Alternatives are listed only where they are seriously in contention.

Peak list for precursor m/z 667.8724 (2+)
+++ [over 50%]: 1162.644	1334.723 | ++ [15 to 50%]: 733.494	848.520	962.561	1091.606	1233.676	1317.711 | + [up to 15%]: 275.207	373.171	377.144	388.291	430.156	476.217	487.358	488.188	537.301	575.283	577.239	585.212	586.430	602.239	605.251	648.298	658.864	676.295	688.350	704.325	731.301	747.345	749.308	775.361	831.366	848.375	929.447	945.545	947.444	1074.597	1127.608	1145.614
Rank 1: TAAENDFVVLKK, 99%
Modifications: none
Formula: C60H99N15O19
Calculated monoisotopic mass: 1333.7242 Da
Matched intensity: 82%
Bonds covered: 10 of 11
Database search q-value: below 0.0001
Organism: Homo sapiens
Precursor neutral mass: 1333.730 Da
Order taken from the database: none
Ion assignments:
y2	275.207
b4	373.171
internal NDF	377.144
y3	388.291
internal AEND	430.156
y4	487.358
y9-H2O^2	537.301
b6-NH3	585.212
y5	586.430
b6	602.239
p-H2O^2	658.864
b7-H2O	731.301
y6	733.494
b7	749.308
b8	848.375
y7	848.520
y8-NH3	945.545
b9	947.444
y8	962.561
y9	1091.606
y10-NH3	1145.614
y10	1162.644
y11	1233.676
p	1334.723

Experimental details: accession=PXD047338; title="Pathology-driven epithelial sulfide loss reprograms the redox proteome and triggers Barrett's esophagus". The sample was obtained from Homo sapiens. Recorded for this sample: material: esophageal biopsy. Proteins were cut into peptides with trypsin. Run on timsTOF Pro 2.